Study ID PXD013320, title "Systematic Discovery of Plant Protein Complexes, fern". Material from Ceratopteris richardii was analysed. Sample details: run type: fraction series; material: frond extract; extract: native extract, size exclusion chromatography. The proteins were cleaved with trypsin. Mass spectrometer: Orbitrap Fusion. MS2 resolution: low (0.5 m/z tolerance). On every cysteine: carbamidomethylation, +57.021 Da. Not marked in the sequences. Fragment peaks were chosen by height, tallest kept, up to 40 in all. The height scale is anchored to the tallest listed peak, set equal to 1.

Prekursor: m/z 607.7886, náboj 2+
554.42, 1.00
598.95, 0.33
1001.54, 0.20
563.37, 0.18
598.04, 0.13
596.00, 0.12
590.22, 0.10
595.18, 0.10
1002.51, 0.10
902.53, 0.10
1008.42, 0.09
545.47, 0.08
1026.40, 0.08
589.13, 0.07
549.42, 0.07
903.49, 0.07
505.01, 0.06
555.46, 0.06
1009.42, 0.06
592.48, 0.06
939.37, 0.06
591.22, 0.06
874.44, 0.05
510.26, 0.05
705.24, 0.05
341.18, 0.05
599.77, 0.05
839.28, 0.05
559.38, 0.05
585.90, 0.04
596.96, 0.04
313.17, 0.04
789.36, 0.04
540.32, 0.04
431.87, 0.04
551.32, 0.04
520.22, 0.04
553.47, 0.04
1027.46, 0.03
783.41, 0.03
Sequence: FVEGSANSFSVA
Confidence in the match: 99%
Other candidates: none
PTMs: none; Calculated mass: 1213.5615 Da; Backbone bonds with an ion: 6 of 11; Species: Ceratopteris richardii; Residues whose order the peaks leave open: F1-E3, G4-S5, S8-F9, V11-A12
Assigned peaks:
510.26: y5
839.28: y9
520.22: b5
591.22: b6
705.24: b7
939.37: b9
1026.40: b10
1008.42: b10-H2O
598.95: precursor-H2O 2+
1027.46: b10 isotope